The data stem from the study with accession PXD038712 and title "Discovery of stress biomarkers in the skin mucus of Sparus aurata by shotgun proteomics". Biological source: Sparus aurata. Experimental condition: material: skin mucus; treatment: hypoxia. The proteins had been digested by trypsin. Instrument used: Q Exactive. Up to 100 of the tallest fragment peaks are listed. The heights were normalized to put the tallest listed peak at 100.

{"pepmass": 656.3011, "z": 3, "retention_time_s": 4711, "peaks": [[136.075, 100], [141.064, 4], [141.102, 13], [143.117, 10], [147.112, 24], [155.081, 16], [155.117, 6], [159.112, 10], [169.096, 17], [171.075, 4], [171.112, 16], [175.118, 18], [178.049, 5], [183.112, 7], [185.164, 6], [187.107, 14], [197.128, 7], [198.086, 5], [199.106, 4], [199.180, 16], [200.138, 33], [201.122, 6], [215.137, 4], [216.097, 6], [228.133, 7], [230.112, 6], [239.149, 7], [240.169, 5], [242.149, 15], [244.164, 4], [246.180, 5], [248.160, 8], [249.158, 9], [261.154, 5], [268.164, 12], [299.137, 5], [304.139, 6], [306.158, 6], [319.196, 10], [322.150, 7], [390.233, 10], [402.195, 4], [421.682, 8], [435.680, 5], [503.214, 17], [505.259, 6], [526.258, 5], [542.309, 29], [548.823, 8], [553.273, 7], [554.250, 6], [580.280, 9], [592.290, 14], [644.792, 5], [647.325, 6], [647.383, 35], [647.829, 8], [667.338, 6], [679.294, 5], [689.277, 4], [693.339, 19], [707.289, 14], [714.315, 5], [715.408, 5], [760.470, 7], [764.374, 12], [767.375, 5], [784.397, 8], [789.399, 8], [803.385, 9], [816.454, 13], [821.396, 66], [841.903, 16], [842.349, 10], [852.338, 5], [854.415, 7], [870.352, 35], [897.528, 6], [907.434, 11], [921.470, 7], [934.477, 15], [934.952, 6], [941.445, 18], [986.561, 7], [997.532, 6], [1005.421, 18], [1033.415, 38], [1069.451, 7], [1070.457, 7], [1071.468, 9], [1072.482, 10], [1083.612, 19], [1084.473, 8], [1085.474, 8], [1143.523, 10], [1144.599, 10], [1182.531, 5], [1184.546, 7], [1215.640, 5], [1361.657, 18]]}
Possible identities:
1) ENRFC(+57.02)YYIGATSDAATK | near certain
Modified residues: carbamidomethylation on C5 | Mass error: -3.9 ppm | Intensity explained: 40% | Backbone bonds with an ion: 12 of 16 | Protein: Mesencephalic astrocyte-derived neurotrophic factor (MANF, A0A671W811) | Location: 69-85 | Species: Sparus aurata
Interpreted peaks:
136.075  imm. Y
821.396  y_9
1033.415  b_7
870.352  b_6
147.112  y_1
693.339  y_7
1005.421  a_7
934.477  y_10
242.149  IGA internal
187.107  y_4-NH3 2+
707.289  b_5
592.290  y_6
764.374  y_8
390.233  y_4
319.196  y_3
803.385  y_9-H2O
248.160  y_2
505.259  y_5
216.097  a_2
230.112  GAT internal
435.680  b_6 2+
679.294  b_11-H2O 2+
852.338  b_6-H2O
689.277  b_5-H2O
402.195  y_9-H2O 2+